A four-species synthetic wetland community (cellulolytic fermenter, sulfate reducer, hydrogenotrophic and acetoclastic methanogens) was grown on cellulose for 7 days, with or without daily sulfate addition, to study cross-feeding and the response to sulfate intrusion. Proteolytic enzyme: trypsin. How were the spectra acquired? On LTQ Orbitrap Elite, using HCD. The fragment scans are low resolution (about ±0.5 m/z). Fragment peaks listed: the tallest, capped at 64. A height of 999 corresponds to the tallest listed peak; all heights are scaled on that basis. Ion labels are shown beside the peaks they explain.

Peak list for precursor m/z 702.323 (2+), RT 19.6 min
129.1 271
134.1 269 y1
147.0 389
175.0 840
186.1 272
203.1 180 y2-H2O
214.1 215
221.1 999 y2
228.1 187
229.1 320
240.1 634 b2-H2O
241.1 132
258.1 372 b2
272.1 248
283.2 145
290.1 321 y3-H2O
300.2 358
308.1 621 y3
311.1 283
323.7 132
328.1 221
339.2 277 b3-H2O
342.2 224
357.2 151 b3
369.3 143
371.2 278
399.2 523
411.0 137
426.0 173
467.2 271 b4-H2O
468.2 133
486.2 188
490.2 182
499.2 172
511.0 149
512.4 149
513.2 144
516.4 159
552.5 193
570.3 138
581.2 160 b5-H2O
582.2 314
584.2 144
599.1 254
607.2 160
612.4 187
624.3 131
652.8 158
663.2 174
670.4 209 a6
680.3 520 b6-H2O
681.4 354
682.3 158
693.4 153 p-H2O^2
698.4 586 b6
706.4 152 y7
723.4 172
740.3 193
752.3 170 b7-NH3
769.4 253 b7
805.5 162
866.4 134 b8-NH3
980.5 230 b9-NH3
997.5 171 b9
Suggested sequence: EQVQNVANNVSSD, secure
Modifications: none
Calculated monoisotopic mass: 1402.6325 Da
Intensity explained: 41%
Bonds covered: 8 of 12
Source protein: Probable septum site-determining protein MinC (minC, B8I6C2)
Position in protein: 85-97
Protein's organism: Ruminiclostridium cellulolyticum
Precursor neutral mass: 1402.631 Da
Order not shown by the fragments: E1-Q2, Q4-V6